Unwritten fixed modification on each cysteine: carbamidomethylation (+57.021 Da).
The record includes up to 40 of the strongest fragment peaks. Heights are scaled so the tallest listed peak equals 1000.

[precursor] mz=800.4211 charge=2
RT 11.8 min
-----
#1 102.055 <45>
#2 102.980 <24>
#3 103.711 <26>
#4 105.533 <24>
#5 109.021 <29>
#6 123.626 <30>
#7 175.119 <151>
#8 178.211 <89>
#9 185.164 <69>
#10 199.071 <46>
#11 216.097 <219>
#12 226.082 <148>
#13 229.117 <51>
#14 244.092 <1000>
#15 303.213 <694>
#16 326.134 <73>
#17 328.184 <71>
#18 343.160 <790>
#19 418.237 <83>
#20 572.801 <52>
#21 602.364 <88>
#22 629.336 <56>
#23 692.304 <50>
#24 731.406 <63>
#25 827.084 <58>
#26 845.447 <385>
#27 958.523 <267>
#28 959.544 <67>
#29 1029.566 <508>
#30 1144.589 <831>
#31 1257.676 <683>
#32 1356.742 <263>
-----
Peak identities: {"175.119": "y1 +R", "303.213": "y2 +K", "418.237": "y3 +D", "602.364": "y5 +AI", "731.406": "y6 +E", "845.447": "y7 +N", "958.523": "y8 +L", "1029.566": "y9 +A", "1144.589": "y10 +D", "572.801": "y10^2", "1257.676": "y11 +I", "629.336": "y11^2", "1356.742": "y12 +V", "244.092": "b2 +NE", "343.160": "b3 +V", "226.082": "b2-18", "326.134": "b3-17", "216.097": "a2", "229.117": "internal EV", "328.184": "internal VID", "102.055": "immonium E"}
Best hit: NEVIDALNEAIDKR
Confidence in the match: almost certain, 99%
Mods: none
Monoisotopic mass: 1598.8264 Da
Bond coverage: 11 of 13
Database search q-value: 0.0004
Observed mass: 1598.828 Da
Order not fixed by the main ion series: N1-E2, A10-I11

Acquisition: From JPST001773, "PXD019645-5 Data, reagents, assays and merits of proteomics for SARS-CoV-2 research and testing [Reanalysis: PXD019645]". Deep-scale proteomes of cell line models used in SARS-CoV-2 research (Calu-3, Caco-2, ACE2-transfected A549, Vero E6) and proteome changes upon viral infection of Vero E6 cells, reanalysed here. Digestion: trypsin. Acquired on Orbitrap Fusion Lumos.